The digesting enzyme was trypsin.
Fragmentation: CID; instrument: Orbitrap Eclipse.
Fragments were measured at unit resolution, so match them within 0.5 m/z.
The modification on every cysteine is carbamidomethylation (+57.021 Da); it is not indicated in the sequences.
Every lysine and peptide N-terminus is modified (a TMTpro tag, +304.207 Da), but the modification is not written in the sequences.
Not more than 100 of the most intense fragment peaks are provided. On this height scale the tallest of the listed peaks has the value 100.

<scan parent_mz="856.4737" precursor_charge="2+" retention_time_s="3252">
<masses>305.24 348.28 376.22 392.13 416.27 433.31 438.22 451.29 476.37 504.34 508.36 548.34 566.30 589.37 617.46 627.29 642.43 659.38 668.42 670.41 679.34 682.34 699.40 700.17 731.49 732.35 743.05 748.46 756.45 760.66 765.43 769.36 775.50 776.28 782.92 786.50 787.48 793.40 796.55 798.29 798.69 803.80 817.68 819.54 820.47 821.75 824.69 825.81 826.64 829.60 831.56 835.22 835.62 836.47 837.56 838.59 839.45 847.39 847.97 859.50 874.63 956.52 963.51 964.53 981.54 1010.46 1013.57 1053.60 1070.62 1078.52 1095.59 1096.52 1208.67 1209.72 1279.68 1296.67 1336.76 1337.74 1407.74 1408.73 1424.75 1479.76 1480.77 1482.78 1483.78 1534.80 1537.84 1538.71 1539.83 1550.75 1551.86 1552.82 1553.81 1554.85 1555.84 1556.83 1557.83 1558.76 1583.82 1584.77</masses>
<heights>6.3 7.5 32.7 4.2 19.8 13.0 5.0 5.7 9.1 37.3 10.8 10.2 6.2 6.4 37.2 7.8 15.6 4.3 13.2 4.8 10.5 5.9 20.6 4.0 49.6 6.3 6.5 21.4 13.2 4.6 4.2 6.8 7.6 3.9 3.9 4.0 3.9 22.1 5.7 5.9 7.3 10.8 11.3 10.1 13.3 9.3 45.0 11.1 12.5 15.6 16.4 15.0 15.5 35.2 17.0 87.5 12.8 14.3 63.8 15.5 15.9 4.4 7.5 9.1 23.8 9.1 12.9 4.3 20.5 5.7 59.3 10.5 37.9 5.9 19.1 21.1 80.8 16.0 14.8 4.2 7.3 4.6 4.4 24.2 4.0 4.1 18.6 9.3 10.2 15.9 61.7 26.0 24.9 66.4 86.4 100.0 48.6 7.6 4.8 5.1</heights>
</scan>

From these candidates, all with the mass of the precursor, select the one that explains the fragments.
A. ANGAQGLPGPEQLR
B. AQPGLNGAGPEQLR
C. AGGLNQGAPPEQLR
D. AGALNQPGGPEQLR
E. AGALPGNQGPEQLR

The answer is AGALNQPGGPEQLR, option D. Count of matched b and y ions: 13 for A, 13 for B, 11 for C, 23 for D and 18 for E.

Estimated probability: 99%
Peak identities: 1336.76 y13 | 847.97 p-H2O^2+ | 1095.59 y10 | 731.49 b5 | 1208.67 y11 | 504.34 b3 | 617.46 b4 | 836.47 y8-NH3 | 376.22 b1 | 981.54 y9 | 1296.67 b11 | 699.40 y6 | 1070.62 b9 | 416.27 y3 | 1279.68 y12 | 1537.84 b13 | 837.56 y8-NH3 iso1 | 831.56 a6 | 1337.74 y13 iso1 | 642.43 y5 | 859.50 b6 | 1407.74 b12-NH3 | 756.45 y7 | 433.31 b2 | 1013.57 b8 | 1096.52 y10 iso1 | 548.34 y10^2+ | 1538.71 b13 iso1 | 964.53 y9-NH3 | 476.37 a3 | 963.51 y9-H2O | 348.28 a1 | 1424.75 b12 | 589.37 a4 | 732.35 b5 iso1 | 682.34 y6-NH3 | 1209.72 y11 iso1 | 1078.52 y10-NH3 | 956.52 b7 | 1053.60 b9-NH3 | 1408.73 b12-NH3 iso1